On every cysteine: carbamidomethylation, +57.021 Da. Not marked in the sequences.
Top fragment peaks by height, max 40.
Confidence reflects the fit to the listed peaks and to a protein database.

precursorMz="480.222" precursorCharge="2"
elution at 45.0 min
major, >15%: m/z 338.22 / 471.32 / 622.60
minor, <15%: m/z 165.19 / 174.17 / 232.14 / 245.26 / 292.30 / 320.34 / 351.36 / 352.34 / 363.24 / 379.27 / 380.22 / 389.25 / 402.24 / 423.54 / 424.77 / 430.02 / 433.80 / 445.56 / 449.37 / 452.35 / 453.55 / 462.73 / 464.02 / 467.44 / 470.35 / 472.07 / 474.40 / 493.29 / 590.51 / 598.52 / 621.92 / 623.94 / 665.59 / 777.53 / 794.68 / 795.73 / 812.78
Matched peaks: parent-H2O^2 = 471.32, b2 = 338.22, y4 = 493.29, y3 = 379.27, y2 = 232.14, b3-H2O = 449.37, y3 iso1 = 380.22
Peptide: FW(kyn)ENFGR
How sure: 0.90
Mods: oxidation to kynurenine on W2
Calculated mass: 958.4297 Da
Precursor neutral mass: 958.429 Da
Residues whose order the peaks leave open: F1-W2, G6-R7

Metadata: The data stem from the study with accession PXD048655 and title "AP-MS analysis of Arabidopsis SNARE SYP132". Sample: Arabidopsis thaliana. Sample conditions: material: plasma membrane fraction, GFP-trap co-immunoprecipitate. The proteins were cleaved with trypsin. Acquired on LTQ Orbitrap Elite with CID. Expect fragment mass errors of up to 0.5 m/z.